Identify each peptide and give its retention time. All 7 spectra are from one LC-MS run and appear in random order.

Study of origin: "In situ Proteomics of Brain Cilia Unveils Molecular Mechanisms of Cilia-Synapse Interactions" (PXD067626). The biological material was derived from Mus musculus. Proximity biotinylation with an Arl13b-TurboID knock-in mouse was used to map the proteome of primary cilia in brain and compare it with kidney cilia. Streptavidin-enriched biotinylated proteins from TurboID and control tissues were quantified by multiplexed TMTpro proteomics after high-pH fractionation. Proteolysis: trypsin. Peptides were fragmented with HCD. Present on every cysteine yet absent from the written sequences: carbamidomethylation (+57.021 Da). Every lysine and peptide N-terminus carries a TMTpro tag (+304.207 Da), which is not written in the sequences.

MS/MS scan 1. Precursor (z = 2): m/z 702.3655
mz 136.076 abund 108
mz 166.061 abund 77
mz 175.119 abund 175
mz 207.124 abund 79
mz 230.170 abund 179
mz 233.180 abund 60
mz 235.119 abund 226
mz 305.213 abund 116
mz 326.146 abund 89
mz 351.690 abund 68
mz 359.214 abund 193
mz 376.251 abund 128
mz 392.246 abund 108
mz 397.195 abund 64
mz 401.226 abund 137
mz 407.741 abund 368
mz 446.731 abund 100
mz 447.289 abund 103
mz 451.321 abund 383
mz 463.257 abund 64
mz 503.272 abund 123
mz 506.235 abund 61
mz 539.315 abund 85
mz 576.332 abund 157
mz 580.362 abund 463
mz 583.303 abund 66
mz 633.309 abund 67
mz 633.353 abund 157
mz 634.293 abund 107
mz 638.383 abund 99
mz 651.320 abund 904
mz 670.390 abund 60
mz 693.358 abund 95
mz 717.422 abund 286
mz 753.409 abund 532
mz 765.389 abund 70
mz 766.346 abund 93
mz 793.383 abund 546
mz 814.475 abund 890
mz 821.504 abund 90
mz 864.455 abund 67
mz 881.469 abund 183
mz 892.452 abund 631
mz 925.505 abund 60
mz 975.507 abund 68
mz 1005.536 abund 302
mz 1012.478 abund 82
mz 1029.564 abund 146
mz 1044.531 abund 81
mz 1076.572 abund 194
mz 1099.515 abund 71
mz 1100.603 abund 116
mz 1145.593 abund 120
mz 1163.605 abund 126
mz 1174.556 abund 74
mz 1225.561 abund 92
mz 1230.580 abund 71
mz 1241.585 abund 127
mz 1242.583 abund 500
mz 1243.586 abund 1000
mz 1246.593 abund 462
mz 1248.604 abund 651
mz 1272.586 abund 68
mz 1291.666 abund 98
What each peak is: 175.119 is y1+ +R, 651.320 is y5+, 766.346 is y6+ +D, 1012.478 is y8+ +FV, 392.246 is b1+ +S, 539.315 is b2+ +F, 638.383 is b3+ +V, 753.409 is b4+ +D, 881.469 is b5+ +Q, 1044.531 is b6+ +Y, 506.235 is y4-NH3+, 634.293 is y5-NH3+, 693.358 is precursor-H2O++, 136.076 is imm Y, 305.213 is cleaved tag
Sequence: SFVDQYGQR
ID confidence: 99%
Next best: none found
Retention time: 32.5 min

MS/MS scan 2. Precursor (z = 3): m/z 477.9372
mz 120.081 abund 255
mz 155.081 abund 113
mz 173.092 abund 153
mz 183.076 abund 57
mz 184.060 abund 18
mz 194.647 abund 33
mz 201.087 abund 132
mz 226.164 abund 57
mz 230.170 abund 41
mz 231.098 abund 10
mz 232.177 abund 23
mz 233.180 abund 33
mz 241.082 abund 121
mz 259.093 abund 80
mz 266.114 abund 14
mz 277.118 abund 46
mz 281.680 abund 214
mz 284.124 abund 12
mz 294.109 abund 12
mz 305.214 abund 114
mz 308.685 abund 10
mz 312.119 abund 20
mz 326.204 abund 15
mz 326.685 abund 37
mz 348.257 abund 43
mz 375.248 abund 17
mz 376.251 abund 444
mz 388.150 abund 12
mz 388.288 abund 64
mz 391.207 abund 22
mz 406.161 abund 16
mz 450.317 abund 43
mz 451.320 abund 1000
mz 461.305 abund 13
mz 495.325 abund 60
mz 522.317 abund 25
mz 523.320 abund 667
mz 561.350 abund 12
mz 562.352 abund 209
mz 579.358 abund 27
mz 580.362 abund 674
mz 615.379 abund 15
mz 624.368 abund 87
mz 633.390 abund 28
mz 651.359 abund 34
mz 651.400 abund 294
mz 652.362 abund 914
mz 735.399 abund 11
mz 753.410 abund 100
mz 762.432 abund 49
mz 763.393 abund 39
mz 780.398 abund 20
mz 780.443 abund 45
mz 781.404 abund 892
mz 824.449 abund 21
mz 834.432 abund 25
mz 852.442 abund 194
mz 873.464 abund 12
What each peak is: 451.320 is y1+ +K, 226.164 is y1++, 580.362 is y2+ +E, 651.400 is y3+ +A, 326.204 is y3++, 780.443 is y4+ +E, 376.251 is b1+ +A, 523.320 is b2+ +F, 652.362 is b3+ +E, 781.404 is b4+ +E, 852.442 is b5+ +A, 562.352 is y2-H2O+, 281.680 is y2-H2O++, 633.390 is y3-H2O+, 762.432 is y4-H2O+, 763.393 is b4-H2O+, 834.432 is b5-H2O+, 348.257 is a1+, 495.325 is a2+, 624.368 is a3+, 753.410 is a4+, 824.449 is a5+, 173.092 is internal EA-CO, 183.076 is internal EA-H2O, 201.087 is internal EA, 231.098 is internal EE-CO, 241.082 is internal EE-H2O, 259.093 is internal EE, 277.118 is internal FE, 388.150 is internal FEE-H2O, 406.161 is internal FEE, 120.081 is imm F, 305.214 is cleaved tag
Sequence: AFEEAEK
ID confidence: 99%
Next best: none found
Retention time: 35.4 min

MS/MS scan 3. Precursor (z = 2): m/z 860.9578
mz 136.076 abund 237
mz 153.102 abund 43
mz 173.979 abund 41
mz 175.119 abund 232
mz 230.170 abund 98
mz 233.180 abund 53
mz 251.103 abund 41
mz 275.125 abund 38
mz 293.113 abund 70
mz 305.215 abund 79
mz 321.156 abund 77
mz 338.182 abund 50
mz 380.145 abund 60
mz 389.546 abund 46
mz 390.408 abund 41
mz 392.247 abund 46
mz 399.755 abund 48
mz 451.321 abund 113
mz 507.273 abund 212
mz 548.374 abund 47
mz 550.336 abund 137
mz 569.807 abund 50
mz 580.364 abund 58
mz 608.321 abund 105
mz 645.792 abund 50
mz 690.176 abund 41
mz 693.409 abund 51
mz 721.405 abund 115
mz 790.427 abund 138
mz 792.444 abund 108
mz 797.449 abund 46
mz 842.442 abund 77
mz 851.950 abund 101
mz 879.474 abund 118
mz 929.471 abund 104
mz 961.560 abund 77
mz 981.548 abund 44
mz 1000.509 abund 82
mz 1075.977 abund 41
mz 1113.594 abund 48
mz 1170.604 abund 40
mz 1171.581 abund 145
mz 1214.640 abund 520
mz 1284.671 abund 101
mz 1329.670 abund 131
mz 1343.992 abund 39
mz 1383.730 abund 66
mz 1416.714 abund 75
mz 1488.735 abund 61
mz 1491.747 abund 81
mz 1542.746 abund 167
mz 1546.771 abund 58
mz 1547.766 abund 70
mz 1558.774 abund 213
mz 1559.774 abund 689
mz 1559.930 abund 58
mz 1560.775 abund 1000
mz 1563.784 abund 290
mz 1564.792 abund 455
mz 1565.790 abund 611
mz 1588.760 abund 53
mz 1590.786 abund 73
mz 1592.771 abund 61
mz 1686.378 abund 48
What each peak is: 175.119 is y1+ +R, 338.182 is y2+ +Y, 550.336 is y4+ +LV, 842.442 is y6+ +YE, 929.471 is y7+ +S, 1000.509 is y8+ +A, 1113.594 is y9+ +I, 1214.640 is y10+ +T, 1329.670 is y11+ +D, 392.247 is b1+ +S, 507.273 is b2+ +D, 608.321 is b3+ +T, 721.405 is b4+ +I, 792.444 is b5+ +A, 879.474 is b6+ +S, 1171.581 is b8+ +YE, 1284.671 is b9+ +L, 1383.730 is b10+ +V, 321.156 is y2-NH3+, 693.409 is a4+, 851.950 is precursor-H2O++, 380.145 is internal SYE, 136.076 is imm Y, 305.215 is cleaved tag
Sequence: SDTIASYELVYR
ID confidence: 99%
Next best: none found
Retention time: 63.0 min

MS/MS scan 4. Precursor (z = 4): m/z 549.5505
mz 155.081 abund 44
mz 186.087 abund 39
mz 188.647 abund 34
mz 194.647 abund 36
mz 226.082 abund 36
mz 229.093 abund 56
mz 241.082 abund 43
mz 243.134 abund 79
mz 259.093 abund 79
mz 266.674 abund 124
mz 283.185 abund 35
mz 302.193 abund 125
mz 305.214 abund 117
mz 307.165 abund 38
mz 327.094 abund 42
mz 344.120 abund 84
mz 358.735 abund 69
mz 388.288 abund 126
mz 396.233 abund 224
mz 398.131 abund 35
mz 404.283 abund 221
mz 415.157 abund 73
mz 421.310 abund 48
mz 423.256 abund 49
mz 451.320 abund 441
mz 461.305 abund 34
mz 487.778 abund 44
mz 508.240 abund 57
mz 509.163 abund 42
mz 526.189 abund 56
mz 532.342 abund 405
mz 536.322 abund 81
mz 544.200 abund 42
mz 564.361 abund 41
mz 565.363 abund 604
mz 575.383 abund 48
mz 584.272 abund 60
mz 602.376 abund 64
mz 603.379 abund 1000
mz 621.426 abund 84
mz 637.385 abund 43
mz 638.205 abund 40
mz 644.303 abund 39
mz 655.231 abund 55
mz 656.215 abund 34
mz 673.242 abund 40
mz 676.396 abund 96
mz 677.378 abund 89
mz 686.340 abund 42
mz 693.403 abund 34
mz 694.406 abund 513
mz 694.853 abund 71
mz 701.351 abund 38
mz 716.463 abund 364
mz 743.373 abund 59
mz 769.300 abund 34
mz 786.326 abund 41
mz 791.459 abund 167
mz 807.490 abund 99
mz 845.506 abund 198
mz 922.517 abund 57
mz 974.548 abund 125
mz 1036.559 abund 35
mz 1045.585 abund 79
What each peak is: 451.320 is y1+ +K, 565.363 is y2+ +N, 283.185 is y2++, 694.406 is y3+ +E, 807.490 is y4+ +L, 922.517 is y5+ +D, 1036.559 is y6+ +N, 404.283 is b1+ +V, 532.342 is b2+ +Q, 603.379 is b3+ +A, 716.463 is b4+ +L, 845.506 is b5+ +E, 974.548 is b6+ +E, 1045.585 is b7+ +A, 676.396 is y3-H2O+, 677.378 is y3-NH3+, 575.383 is a3+, 186.087 is internal AN, 229.093 is internal NN, 241.082 is internal EE-H2O, 243.134 is internal LE, 259.093 is internal EE, 344.120 is internal NND, 415.157 is internal ANND, 305.214 is cleaved tag
Sequence: VQALEEANNDLENK
ID confidence: 99%
Next best: none found
Retention time: 66.1 min

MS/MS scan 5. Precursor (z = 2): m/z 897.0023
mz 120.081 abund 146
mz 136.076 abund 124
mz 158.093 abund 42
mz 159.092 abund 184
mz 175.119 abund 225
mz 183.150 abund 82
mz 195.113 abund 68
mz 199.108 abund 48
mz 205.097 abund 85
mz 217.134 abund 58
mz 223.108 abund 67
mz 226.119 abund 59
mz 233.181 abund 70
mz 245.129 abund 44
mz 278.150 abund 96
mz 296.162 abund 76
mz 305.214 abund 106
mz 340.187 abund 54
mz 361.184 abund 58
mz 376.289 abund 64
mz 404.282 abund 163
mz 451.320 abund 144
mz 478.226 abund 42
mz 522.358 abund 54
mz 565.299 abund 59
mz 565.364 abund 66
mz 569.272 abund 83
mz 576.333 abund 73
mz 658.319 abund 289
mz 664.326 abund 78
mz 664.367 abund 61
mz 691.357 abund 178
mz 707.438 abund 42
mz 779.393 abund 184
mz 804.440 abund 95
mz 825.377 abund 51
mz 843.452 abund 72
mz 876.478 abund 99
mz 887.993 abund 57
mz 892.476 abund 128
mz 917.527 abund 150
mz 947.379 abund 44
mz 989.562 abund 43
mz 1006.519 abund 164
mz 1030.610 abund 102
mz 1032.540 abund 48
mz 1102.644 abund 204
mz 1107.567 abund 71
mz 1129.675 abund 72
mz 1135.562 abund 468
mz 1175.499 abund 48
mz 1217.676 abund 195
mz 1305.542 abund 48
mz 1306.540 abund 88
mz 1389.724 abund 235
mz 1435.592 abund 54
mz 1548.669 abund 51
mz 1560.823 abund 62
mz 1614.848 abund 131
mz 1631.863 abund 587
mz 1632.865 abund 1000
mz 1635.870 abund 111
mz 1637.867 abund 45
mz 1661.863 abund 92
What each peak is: 175.119 is y1+ +R, 478.226 is y4+ +SSE, 664.326 is y6+ +SV, 876.478 is y8+ +LV, 989.562 is y9+ +I, 1102.644 is y10+ +L, 1217.676 is y11+ +D, 1389.724 is y13+ +GD, 404.282 is b1+ +V, 576.333 is b3+ +GD, 691.357 is b4+ +D, 804.440 is b5+ +L, 917.527 is b6+ +I, 1030.610 is b7+ +L, 1129.675 is b8+ +V, 158.093 is y1-NH3+, 376.289 is a1+, 887.993 is precursor-H2O++, 305.214 is cleaved tag
Sequence: VGDDLILVSVSSER
ID confidence: 99%
Next best: none found
Retention time: 73.9 min

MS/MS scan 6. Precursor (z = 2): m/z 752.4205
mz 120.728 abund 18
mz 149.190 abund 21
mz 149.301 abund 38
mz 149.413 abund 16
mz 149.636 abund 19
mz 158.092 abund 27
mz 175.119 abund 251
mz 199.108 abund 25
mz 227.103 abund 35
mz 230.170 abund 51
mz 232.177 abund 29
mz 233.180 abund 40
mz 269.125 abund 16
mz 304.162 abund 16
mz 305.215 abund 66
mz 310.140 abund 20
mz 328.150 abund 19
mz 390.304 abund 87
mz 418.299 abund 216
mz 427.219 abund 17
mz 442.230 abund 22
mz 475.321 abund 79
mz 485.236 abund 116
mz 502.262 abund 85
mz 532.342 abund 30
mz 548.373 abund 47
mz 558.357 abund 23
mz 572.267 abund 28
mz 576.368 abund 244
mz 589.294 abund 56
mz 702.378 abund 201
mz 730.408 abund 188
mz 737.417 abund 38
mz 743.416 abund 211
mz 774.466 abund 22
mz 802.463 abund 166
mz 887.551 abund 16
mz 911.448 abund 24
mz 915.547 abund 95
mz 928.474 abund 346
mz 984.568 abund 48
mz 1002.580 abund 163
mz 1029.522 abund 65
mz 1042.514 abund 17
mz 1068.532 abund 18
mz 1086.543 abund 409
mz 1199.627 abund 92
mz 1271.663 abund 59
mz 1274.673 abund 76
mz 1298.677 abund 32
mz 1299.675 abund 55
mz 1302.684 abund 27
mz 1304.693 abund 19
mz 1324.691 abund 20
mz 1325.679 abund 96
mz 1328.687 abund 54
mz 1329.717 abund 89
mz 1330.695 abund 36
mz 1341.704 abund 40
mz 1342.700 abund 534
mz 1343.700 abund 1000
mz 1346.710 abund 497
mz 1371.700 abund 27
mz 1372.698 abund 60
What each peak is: 175.119 is y1+ +R, 304.162 is y2+ +E, 502.262 is y4+ +PT, 589.294 is y5+ +S, 702.378 is y6+ +L, 928.474 is y8+ +PE, 1029.522 is y9+ +T, 1086.543 is y10+ +G, 418.299 is b1+ +L, 475.321 is b2+ +G, 576.368 is b3+ +T, 802.463 is b5+ +PE, 915.547 is b6+ +L, 1002.580 is b7+ +S, 1329.717 is b10+ +PTE, 158.092 is y1-NH3+, 485.236 is y4-NH3+, 572.267 is y5-NH3+, 911.448 is y8-NH3+, 1068.532 is y10-H2O+, 558.357 is b3-H2O+, 984.568 is b7-H2O+, 390.304 is a1+, 548.373 is a3+, 774.466 is a5+, 887.551 is a6+, 743.416 is precursor-H2O++, 199.108 is internal TP, 227.103 is internal PE, 310.140 is internal TPE-H2O, 328.150 is internal TPE, 427.219 is internal PELS, 305.215 is cleaved tag
Sequence: LGTPELSPTER
ID confidence: 99%
Next best: none found
Retention time: 43.7 min

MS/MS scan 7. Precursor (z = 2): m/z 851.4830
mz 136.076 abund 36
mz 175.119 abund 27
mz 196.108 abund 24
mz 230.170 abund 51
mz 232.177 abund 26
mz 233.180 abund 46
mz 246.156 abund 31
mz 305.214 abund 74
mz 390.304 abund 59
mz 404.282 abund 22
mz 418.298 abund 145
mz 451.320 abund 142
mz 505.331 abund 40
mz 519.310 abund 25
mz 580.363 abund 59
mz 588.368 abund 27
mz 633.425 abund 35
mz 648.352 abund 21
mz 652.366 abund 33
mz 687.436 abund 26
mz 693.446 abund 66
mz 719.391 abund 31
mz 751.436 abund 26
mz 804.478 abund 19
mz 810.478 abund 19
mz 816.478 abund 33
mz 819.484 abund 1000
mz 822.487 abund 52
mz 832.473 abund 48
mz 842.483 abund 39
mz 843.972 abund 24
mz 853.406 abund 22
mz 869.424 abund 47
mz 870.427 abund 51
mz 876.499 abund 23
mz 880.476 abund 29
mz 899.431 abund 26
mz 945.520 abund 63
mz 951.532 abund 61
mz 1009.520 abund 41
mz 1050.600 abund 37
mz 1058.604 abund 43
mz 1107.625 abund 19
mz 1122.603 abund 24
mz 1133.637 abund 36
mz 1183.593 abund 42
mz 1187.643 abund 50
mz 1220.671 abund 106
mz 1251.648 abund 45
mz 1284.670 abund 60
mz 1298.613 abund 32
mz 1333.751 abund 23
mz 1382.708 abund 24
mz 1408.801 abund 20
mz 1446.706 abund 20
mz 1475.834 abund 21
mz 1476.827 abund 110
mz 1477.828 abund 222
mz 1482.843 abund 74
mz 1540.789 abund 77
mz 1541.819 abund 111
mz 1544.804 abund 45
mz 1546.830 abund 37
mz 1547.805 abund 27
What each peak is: 451.320 is y1+ +K, 580.363 is y2+ +E, 693.446 is y3+ +L, 822.487 is y4+ +E, 951.532 is y5+ +E, 1050.600 is y6+ +V, 1284.670 is y8+ +SM[+15.9949], 418.298 is b1+ +I, 505.331 is b2+ +S, 652.366 is b3+ +M[+15.9949], 751.436 is b4+ +V, 880.476 is b5+ +E, 1009.520 is b6+ +E, 1122.603 is b7+ +L, 1251.648 is b8+ +E, 804.478 is y4-H2O+, 1133.637 is y7-CH4SO+, 1220.671 is y8-CH4SO+, 588.368 is b3-CH4SO+, 687.436 is b4-CH4SO+, 816.478 is b5-CH4SO+, 945.520 is b6-CH4SO+, 1058.604 is b7-CH4SO+, 1187.643 is b8-CH4SO+, 390.304 is a1+, 819.484 is precursor-CH4SO++, 842.483 is precursor-H2O++, 305.214 is cleaved tag
Sequence: ISM[+15.9949]VEELEK
ID confidence: 99%
Next best: none found
Retention time: 58.5 min